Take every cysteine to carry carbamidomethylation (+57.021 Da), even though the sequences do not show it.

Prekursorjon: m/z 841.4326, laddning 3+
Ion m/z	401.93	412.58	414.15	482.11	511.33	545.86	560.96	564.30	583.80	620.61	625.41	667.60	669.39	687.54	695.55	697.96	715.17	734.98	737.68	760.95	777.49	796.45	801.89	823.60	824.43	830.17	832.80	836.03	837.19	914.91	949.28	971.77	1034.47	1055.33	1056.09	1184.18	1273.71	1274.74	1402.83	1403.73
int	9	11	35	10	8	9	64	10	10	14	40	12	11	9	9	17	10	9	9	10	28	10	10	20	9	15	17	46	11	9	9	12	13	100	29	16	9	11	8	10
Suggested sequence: RQEPPSPPPASEEPSLPNRPSPR - 90%
Precursor mass error: +3.4 ppm | Matched intensity: 45% | Backbone bonds with an ion: 7 of 22 | Residues whose order the peaks leave open: R1-E3, P5-S6, P7-E12, P14-L16, P17-R19, P20-R23
Annotation: 414.15: b3 | 511.33: b4 | 560.96: y10++ | 625.41: y11++ | 823.60: y7 | 824.43: y7 isotope | 914.91: y17++ | 1034.47: b19++ | 1055.33: y20++ | 1273.71: b12 | 1402.83: b13

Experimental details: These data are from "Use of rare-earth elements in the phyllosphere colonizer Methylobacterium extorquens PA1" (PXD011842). Sample: Methylorubrum extorquens PA1. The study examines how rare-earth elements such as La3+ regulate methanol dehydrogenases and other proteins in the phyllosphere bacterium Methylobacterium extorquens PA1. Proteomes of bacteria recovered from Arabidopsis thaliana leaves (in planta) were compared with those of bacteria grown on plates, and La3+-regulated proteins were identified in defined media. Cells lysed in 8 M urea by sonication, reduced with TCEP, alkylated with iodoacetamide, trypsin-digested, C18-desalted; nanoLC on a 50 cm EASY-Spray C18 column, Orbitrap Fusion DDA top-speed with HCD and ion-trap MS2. Recorded for this sample: strain: PA1; material: bacterial cells. Digest: trypsin. Which instrument and fragmentation? Orbitrap Fusion and HCD. Fragment m/z values are accurate only to about 0.5.